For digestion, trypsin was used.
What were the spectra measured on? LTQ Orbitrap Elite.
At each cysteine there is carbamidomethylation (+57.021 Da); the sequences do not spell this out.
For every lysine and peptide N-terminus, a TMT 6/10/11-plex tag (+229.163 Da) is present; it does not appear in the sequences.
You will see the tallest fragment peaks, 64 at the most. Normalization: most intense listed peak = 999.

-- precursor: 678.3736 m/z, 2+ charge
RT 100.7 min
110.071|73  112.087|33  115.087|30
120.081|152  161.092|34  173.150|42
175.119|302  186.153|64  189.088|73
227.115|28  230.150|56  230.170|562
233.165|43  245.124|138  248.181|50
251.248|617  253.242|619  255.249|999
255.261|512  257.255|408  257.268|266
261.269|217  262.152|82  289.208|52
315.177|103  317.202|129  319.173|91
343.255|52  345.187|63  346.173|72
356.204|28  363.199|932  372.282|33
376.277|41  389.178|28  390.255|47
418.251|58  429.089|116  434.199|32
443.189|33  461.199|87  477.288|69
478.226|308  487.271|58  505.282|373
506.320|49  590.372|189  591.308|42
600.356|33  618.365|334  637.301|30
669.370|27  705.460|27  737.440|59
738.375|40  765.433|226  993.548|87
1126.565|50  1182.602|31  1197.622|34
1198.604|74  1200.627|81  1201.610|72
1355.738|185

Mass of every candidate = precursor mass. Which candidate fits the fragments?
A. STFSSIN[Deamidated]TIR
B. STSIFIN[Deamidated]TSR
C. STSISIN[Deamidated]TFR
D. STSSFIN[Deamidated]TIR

Option B, STSIFIN[Deamidated]TSR.

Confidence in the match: 99%
Fragment ions: {"363.199": "y3", "230.170": "intact tag", "505.282": "b3", "618.365": "b4", "478.226": "y4", "175.119": "y1", "765.433": "b5", "590.372": "a4", "1355.738": "parent", "120.081": "F immonium", "245.124": "y2-NH3", "317.202": "b1", "993.548": "b7", "461.199": "y4-NH3", "262.152": "y2", "346.173": "y3-NH3", "477.288": "a3", "345.187": "y3-H2O", "737.440": "a5", "487.271": "b3-H2O", "418.251": "b2", "289.208": "a1", "390.255": "a2", "591.308": "y5", "738.375": "y6", "112.087": "R-NH3 immonium", "600.356": "b4-H2O", "669.370": "parent-H2O^2+"}